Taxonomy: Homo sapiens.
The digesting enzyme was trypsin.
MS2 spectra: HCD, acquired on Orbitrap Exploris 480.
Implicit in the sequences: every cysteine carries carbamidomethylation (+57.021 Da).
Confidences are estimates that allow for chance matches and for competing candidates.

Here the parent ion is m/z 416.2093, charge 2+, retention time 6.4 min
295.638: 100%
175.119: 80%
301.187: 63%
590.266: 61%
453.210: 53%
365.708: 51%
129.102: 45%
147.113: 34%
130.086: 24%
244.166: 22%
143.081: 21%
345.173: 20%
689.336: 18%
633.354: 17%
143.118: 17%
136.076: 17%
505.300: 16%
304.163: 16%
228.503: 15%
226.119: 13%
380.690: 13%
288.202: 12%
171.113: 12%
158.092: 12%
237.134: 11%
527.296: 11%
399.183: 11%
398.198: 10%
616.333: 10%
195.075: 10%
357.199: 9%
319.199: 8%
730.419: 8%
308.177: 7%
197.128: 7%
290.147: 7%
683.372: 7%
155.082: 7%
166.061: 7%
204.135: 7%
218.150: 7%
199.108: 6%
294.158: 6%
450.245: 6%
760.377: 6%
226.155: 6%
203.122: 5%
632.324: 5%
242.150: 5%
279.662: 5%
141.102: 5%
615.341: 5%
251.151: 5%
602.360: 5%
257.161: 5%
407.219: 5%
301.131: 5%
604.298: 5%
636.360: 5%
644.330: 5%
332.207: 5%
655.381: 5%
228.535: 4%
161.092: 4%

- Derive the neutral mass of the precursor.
  Neutral mass: 830.404 Da; formula: (m/z − 1.00728) × 2.

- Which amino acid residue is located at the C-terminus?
  Arginine, symbol R.

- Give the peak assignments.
  y1+ (175.119), y2+ (290.147), y3+ (453.210), y4+ (590.266), y4++ (295.638), y5+ (689.336), y5++ (345.173), y6+ (760.377), y6++ (380.690), b2+ (143.081), b3+ (242.150), y1-NH3+ (158.092), internal AV-CO (143.118), internal AV (171.113), internal VH (237.134), internal HY (301.131), immonium Y (136.076)

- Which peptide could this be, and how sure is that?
  AAVHYDR
ID confidence: almost certain, 99%

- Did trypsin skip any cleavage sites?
  Count: 0.

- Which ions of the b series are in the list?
  b2 and b3.

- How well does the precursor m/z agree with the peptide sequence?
  Calc. m/z 416.2090, error +0.7 ppm.

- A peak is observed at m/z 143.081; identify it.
  m/z 143.081 is assigned as b2+, that is, the first 2 residues (AA), charge 1+.